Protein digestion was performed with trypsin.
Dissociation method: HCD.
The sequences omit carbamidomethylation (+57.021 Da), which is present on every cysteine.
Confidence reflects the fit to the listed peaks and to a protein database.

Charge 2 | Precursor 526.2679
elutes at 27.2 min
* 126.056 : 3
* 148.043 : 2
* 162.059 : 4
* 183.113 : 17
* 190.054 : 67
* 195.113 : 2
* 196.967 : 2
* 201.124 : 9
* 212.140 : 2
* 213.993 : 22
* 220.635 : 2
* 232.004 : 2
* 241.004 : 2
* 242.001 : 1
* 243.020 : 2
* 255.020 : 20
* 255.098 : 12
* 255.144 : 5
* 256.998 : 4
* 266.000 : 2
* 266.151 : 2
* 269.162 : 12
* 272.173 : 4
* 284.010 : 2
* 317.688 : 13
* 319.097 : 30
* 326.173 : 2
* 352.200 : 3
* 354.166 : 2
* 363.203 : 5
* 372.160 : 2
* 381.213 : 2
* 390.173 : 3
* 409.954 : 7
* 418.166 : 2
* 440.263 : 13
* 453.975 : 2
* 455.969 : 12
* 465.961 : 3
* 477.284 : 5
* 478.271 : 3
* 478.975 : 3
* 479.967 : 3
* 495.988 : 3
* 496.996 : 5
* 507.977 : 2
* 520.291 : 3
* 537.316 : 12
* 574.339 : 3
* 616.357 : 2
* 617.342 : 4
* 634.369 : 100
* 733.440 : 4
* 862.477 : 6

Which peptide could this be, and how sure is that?
(ac)-M(ox)EVPPPAPR
Estimated confidence: 99%

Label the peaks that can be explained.
272.17 y2, 440.26 y4, 220.64 y4++, 537.32 y5, 269.16 y5++, 634.37 y6, 317.69 y6++, 733.44 y7, 862.48 y8, 190.05 b1, 319.10 b2, 418.17 b3, 255.14 y2-NH3, 520.29 y5-NH3, 617.34 y6-NH3, 255.10 b2-CH4SO, 354.17 b3-CH4SO, 162.06 a1, 390.17 a3, 195.11 internal-PP, 266.15 internal-PPA, 326.17 internal-EVP, 363.20 internal-PPPA